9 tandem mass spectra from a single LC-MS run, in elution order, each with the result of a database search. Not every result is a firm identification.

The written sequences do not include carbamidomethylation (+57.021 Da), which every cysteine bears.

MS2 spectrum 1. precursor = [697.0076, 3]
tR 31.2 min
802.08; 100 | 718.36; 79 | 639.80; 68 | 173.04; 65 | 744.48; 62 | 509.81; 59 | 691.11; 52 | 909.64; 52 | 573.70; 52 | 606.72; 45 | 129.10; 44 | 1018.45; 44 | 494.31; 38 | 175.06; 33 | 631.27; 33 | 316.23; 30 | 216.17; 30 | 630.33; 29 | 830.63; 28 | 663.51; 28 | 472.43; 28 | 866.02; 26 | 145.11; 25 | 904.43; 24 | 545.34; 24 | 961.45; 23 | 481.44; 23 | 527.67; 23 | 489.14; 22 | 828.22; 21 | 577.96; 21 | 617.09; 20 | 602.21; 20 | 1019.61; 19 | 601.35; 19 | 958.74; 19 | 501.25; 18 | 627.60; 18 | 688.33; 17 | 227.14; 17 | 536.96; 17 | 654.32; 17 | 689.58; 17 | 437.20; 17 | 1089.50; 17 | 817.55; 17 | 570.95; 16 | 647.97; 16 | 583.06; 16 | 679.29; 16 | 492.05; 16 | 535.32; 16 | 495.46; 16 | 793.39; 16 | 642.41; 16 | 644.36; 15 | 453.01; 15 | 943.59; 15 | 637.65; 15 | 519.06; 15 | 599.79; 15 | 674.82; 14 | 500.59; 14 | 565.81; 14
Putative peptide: TAVSKN(deam)GGNLGAGGSVSHGFDR
Conf.: fairly confident, 90%
Other contenders: TAVSKNGGN(deam)LGAGGSVSHGFDR, doubtful, 5%
Mods: deamidation on N6; Precursor neutral mass: 2088.001 Da; Order not shown by the fragments: T1-A2, G7-N9, S15-V16, F20-D21
Labelled peaks (best match):
  145.11 a2
  173.04 b2
  175.06 y1
  316.23 y5(2+)
  437.20 y3
  472.43 b10(2+)
  481.44 y9(2+)
  494.31 y4
  495.46 y4 isotope
  501.25 b11(2+)
  509.81 y10(2+)
  545.34 y11(2+)
  573.70 y12(2+)
  602.21 b6
  606.72 y19(3+)
  630.33 y13(2+)
  631.27 y5
  639.80 y20(3+)
  688.33 a8
  691.11 prec-H2O(3+)
  718.36 y6
  744.48 y16(2+)
  802.08 y17(2+)
  866.02 y18(2+)
  904.43 y8
  909.64 y19(2+)
  943.59 b10
  961.45 y9
  1018.45 y10
  1019.61 y10 isotope
  1089.50 y11

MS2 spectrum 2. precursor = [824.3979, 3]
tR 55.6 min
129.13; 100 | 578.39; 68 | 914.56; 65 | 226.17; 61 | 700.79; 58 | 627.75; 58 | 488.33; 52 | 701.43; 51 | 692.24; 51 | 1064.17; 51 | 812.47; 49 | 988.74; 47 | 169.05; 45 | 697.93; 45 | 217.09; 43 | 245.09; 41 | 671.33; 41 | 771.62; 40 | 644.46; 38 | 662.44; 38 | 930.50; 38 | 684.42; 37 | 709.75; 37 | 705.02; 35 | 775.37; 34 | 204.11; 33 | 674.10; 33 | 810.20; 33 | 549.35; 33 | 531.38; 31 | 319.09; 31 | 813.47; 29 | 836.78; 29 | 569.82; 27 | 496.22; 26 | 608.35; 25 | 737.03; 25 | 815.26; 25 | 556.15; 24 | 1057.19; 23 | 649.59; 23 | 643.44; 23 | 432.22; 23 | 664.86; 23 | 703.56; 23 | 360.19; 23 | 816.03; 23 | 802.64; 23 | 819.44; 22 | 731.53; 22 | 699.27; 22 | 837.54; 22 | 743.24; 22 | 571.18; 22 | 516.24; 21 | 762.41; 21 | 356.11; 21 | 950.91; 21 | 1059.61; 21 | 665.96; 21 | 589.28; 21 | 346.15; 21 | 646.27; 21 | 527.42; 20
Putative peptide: (carb)-DSIHGRYPGEVSAEGNDIVIDGK
Conf.: doubtful, 35%
Other contenders: something else, leaning, 65%
Precursor neutral mass: 2470.172 Da
Labelled peaks:
  129.13 y1-H2O
  204.11 y2
  319.09 y3
  432.22 y4
  496.22 b4
  531.38 y5
  578.39 b10(2+)
  627.75 b11(2+)
  644.46 y6
  671.33 b12(2+)
  762.41 b14-H2O(2+)
  771.62 b14(2+)
  914.56 b17(2+)
  930.50 y9
  988.74 y19(2+)
  1057.19 y20(2+)
  1059.61 y10

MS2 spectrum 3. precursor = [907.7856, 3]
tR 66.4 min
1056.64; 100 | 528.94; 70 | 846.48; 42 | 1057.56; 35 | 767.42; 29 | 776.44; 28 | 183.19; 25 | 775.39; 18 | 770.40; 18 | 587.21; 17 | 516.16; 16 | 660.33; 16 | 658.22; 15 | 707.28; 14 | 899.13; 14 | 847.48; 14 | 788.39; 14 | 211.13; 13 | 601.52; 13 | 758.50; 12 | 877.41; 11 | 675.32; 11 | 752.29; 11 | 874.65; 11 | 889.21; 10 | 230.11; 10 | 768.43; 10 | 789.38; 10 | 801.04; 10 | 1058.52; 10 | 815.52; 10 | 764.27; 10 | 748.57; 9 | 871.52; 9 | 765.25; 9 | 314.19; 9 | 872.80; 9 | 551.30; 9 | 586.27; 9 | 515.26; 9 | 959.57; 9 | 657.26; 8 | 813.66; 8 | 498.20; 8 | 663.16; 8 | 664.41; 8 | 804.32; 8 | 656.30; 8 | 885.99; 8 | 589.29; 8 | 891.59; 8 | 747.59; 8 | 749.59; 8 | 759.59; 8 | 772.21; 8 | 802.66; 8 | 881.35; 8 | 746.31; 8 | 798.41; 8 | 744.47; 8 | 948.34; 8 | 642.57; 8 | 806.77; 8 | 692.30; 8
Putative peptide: QTTSDAALTM(ox)TTQQGIPIADAQNSLK isolated at M+1
Conf.: fairly confident, 90%
Mods: oxidation on M10; Precursor neutral mass: 2720.335 Da (M+1 peak); Order not shown by the fragments: Q1-T2, T3-A7, T9-G15, Q22-K26
Labelled peaks:
  230.11 b2
  314.19 b3-NH3
  515.26 b5-H2O
  516.16 b5-NH3
  528.94 y10(2+)
  586.27 b6-H2O
  587.21 b6-NH3
  589.29 y5
  657.26 b7-H2O
  660.33 y6
  675.32 b7
  767.42 b15-H2O(2+)
  770.40 b8-H2O
  775.39 y7
  776.44 b15(2+)
  788.39 b8
  846.48 y8
  847.48 y8 isotope
  871.52 b9-H2O
  881.35 b17(2+)
  959.57 y9
  1056.64 y10
  1057.56 y10 isotope

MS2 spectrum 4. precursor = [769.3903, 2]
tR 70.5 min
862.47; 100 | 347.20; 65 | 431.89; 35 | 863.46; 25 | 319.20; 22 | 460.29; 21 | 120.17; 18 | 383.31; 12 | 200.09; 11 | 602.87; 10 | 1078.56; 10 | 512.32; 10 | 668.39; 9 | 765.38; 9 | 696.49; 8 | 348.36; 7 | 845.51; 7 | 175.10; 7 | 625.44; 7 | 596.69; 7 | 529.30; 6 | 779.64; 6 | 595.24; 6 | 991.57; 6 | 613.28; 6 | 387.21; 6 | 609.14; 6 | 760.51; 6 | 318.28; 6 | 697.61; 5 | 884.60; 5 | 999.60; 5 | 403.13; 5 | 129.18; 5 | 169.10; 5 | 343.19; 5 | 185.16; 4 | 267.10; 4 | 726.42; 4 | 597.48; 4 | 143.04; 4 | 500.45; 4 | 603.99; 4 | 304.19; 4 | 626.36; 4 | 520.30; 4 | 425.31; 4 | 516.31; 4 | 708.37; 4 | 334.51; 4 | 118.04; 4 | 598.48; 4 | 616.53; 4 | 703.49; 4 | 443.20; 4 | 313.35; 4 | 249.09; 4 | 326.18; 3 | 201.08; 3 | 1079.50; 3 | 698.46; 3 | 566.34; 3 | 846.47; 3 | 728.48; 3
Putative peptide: (carb)-VGFISEPPPGGNPRA
Conf.: fairly confident, 90%
Mods: carbamylation on the N-terminus; Precursor neutral mass: 1536.766 Da; Order not shown by the fragments: P9-N12, P13-A15
Labelled peaks:
  120.17 F immonium
  143.04 b1
  200.09 b2
  319.20 a3
  326.18 y3-NH3
  343.19 y3
  347.20 b3
  383.31 y8(2+)
  431.89 y9(2+)
  460.29 b4
  529.30 b5-H2O
  668.39 y7
  760.51 prec-H2O(2+)
  765.38 y8
  845.51 y9-NH3
  846.47 y9-NH3 isotope
  862.47 y9
  863.46 y9 isotope
  991.57 y10
  1078.56 y11
  1079.50 y11 isotope

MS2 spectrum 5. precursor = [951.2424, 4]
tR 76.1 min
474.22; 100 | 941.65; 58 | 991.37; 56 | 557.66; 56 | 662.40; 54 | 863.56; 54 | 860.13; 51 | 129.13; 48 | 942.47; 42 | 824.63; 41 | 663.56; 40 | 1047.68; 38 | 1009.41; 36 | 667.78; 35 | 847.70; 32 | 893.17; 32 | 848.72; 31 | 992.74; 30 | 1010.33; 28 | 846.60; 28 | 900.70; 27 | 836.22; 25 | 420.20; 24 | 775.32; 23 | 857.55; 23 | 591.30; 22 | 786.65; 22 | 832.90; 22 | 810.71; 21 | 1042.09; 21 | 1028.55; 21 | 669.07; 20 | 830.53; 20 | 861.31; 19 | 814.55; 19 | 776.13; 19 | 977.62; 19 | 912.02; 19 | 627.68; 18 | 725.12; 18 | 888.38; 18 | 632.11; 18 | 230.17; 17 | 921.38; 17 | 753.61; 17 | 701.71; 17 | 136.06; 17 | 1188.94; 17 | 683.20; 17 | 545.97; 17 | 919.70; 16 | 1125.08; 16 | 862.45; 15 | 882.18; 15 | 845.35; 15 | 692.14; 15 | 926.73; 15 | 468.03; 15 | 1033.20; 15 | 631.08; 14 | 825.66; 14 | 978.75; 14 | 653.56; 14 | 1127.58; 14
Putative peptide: AKPSGPLRGSPTIAN(deam)GNVYVLTQDNQLYAINQTDGK
Conf.: doubtful, 35%
Other contenders: something else, leaning, 65%
Precursor neutral mass: 3800.940 Da
Labelled peaks:
  129.13 y1-H2O
  136.06 Y immonium
  420.20 y4
  632.11 b13(2+)
  662.40 y6
  667.78 b14(2+)
  725.12 b15(2+)
  753.61 b16(2+)
  775.32 y7
  810.71 b17(2+)
  846.60 y8 or b9-H2O
  860.13 b18(2+)
  941.65 b19(2+)
  991.37 b20(2+)
  1009.41 y9
  1010.33 y9 isotope
  1047.68 b21(2+)

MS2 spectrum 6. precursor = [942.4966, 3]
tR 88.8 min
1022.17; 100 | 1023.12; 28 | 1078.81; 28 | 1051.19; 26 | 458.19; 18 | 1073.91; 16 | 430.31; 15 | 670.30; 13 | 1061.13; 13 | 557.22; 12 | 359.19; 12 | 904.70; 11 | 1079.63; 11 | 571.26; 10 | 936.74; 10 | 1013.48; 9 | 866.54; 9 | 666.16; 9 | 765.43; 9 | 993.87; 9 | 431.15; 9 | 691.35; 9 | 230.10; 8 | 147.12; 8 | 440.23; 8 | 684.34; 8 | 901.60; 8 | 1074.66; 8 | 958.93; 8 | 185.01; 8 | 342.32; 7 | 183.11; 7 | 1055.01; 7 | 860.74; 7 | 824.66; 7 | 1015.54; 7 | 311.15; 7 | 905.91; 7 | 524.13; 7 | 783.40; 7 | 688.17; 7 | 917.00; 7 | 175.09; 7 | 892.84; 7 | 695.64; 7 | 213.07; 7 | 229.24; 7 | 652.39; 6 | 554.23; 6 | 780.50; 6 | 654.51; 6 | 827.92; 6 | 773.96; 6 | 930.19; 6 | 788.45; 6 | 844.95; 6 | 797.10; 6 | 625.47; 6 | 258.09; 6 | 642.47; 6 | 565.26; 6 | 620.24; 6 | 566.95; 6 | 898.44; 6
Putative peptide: VTQEVLLPLNATGDIEGCKLEN(deam)GVVR
Conf.: fairly confident, 85%
Other contenders: something else, doubtful, 15%
Mods: deamidation on N22; Precursor neutral mass: 2824.468 Da; Order not shown by the fragments: V1-E4, P8-L9, N10-A11, T12-N22, G23-V25
Labelled peaks:
  175.09 y1
  183.11 b2-H2O
  311.15 b3-H2O
  430.31 y4
  440.23 b4-H2O
  458.19 b4
  557.22 b5
  652.39 b6-H2O
  670.30 b6
  783.40 b7
  824.66 y15(2+)
  898.44 y8-NH3
  917.00 y17(2+)
  936.74 prec-H2O(3+)
  1013.48 y19-NH3(2+) or y19-H2O(2+)
  1022.17 y19(2+)
  1078.81 y20(2+)

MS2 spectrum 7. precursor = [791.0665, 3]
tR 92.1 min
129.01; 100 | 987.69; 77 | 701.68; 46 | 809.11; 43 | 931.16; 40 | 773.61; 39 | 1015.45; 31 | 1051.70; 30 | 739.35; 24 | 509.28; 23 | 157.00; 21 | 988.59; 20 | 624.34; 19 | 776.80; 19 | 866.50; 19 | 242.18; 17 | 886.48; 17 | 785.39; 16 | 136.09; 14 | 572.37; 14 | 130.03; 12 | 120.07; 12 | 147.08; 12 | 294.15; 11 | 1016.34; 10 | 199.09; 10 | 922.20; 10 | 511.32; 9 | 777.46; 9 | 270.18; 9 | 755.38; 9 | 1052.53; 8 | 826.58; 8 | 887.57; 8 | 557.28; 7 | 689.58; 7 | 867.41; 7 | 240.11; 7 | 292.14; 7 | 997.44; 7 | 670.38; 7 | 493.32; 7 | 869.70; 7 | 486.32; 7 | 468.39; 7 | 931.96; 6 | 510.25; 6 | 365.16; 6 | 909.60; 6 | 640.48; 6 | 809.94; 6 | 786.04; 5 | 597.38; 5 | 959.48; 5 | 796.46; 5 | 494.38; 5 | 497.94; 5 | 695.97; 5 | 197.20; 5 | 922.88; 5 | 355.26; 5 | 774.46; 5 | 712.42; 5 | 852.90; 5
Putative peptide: (carb)-IIKLEDAPAAYKEFDDGSAFK
Conf.: leaning, 80%
Other contenders: something else, doubtful, 20%
Precursor neutral mass: 2370.178 Da
Labelled peaks:
  120.07 F immonium
  129.01 a1 or y1-H2O
  136.09 Y immonium
  147.08 y1
  157.00 b1
  242.18 a2
  270.18 b2
  294.15 y2
  365.16 y3
  493.32 b4-H2O
  497.94 b9(2+)
  509.28 y5
  510.25 y5 isotope
  511.32 b4
  572.37 y10(2+)
  624.34 y6
  640.48 b5
  689.58 y12(2+)
  701.68 y19(3+)
  739.35 y7
  755.38 b6
  773.61 y14(2+)
  785.39 prec-H2O(3+)
  809.11 y15(2+)
  826.58 b7
  866.50 y16(2+)
  886.48 y8
  887.57 y8 isotope
  931.16 y17(2+)
  987.69 y18(2+)
  997.44 y9-H2O
  1015.45 y9
  1016.34 y9 isotope
  1051.70 y19(2+)

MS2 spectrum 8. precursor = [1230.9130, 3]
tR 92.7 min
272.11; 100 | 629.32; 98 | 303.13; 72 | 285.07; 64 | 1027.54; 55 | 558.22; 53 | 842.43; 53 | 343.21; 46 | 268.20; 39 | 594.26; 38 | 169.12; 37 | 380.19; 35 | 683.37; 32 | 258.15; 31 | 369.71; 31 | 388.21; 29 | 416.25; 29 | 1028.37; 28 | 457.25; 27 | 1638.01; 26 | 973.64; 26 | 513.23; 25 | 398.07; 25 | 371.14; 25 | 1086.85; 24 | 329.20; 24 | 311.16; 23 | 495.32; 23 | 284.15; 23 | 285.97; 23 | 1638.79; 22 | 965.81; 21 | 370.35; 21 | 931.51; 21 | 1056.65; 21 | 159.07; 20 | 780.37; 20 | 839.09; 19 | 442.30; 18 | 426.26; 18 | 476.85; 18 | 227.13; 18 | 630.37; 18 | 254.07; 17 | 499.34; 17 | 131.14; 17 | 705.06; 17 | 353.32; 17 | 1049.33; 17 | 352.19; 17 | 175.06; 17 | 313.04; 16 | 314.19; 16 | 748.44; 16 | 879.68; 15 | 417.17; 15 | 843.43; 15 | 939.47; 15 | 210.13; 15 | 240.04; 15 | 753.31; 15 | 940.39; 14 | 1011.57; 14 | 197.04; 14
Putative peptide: SAIGSPVATIQM(ox)EDYDKCDAIFSFGQNVATNAPR isolated at M+1
Conf.: fairly confident, 90%
Mods: oxidation on M12; Precursor neutral mass: 3689.717 Da (M+1 peak); Order not shown by the fragments: S1-A2, I3-G4, V7-A8, T9-D19, A20-I21, F22-F24, G25-Q26, N27-V28, A32-P33
Labelled peaks:
  131.14 a2
  159.07 b2
  175.06 y1
  254.07 b3-H2O or y2-H2O
  272.11 y2 or b3
  311.16 b4-H2O
  329.20 b4
  343.21 y3
  388.21 a5
  416.25 b5
  457.25 y4
  495.32 b6-H2O
  513.23 b6
  558.22 y5
  594.26 b7-H2O
  629.32 y6
  630.37 y6 isotope
  683.37 b8
  705.06 y13(2+)
  842.43 y8
  843.43 y8 isotope
  1027.54 y10
  1028.37 y10 isotope
  1049.33 b19(2+)
  1638.01 y29(2+)

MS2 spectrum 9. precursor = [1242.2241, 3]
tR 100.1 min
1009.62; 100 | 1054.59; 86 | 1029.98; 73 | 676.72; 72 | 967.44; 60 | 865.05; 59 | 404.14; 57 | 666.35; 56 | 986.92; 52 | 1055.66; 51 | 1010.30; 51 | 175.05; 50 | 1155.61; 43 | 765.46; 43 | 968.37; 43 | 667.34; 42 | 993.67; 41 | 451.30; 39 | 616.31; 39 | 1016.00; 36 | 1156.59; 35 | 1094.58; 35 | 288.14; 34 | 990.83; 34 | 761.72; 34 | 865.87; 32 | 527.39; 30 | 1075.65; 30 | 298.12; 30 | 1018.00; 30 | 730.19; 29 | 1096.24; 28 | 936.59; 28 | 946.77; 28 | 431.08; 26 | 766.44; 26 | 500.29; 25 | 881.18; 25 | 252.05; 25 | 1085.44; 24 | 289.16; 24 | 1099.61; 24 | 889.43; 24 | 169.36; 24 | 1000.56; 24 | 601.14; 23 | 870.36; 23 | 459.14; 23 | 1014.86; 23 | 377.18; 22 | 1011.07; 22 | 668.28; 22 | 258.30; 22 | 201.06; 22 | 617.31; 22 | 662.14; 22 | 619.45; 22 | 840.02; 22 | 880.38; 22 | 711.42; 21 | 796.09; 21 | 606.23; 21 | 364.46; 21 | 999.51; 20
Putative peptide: CQDLDEQHLFAWVDDEGEANPVTSSDVNTYIR isolated at M+1
Conf.: confident, 98%
Mods: only the fixed ones; Precursor neutral mass: 3723.650 Da (M+1 peak); Order not shown by the fragments: C1-D3, L4-Q7, H8-G17, A19-V22, N28-T29
Labelled peaks:
  175.05 y1
  288.14 y2
  404.14 b3
  451.30 y3
  500.29 b4-NH3
  666.35 y5
  765.46 y6
  766.44 y6 isotope
  880.38 y7
  889.43 b7
  967.44 y8
  968.37 y8 isotope
  1029.98 b17(2+)
  1054.59 y9
  1055.66 y9 isotope
  1085.44 b18-H2O(2+)
  1094.58 b18(2+)
  1155.61 y10
  1156.59 y10 isotope

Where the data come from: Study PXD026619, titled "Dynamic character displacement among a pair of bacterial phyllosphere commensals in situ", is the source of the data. Species in the dataset: Rhizobium sp. Leaf68 and Sphingomonas sp. Leaf257. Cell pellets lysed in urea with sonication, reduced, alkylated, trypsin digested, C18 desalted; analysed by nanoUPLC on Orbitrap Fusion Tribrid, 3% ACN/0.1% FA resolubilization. The digestion used trypsin. Instrument: Orbitrap Fusion; fragmentation: HCD. MS2 resolution: low (0.5 m/z tolerance).